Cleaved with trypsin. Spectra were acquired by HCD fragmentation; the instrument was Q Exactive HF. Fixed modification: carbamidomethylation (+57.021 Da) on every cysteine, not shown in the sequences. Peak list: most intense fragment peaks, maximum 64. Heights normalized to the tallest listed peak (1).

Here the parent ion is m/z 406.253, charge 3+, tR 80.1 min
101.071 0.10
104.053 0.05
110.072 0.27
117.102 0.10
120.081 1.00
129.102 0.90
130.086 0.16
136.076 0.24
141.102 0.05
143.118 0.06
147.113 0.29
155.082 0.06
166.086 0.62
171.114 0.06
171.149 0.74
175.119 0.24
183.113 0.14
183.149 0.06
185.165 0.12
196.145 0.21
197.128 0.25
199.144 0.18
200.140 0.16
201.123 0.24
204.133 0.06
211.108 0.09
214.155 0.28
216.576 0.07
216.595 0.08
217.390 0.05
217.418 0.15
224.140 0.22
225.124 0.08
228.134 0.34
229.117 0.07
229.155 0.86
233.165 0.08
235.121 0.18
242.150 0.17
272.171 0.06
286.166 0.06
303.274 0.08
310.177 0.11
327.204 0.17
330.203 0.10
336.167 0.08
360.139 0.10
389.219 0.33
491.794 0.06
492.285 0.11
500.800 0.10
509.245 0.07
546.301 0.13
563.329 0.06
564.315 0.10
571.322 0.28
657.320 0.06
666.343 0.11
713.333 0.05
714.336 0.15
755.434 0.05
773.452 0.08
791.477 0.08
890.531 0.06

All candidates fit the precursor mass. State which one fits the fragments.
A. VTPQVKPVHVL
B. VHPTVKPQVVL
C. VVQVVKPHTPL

Choose C, VVQVVKPHTPL. The b and y ion matches total 2 for A, 0 for B and 6 for C.

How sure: near certain, 99%
Peak identities: 229.16 -> y(2), 171.15 -> a(2), 110.07 -> imm(H), 199.14 -> b(2), 327.20 -> b(3), 546.30 -> y(5)-18, 310.18 -> b(3)-17, 564.32 -> y(5), 101.07 -> imm(Q), 500.80 -> y(9)-18^2, 330.20 -> y(3), 336.17 -> PHT internal, 791.48 -> y(7)